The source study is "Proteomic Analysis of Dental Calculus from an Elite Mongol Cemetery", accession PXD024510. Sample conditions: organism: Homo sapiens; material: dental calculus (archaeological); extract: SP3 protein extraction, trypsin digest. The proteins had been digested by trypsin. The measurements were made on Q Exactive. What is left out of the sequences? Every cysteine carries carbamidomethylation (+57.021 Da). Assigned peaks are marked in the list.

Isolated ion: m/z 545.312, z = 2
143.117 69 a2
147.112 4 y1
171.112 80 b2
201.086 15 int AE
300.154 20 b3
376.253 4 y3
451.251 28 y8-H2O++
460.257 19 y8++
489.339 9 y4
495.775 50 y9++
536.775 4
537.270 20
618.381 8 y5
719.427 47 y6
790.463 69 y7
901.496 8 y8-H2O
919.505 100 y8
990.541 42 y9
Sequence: VAEATELTKK [99%]
Molecular formula: C47H84N12O17; Monoisotopic mass: 1088.6077 Da; Matched intensity: 96%; Cleavages seen: 8 of 9; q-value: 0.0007; Neutral mass: 1088.609 Da; Stretches of unproven order: T8-K9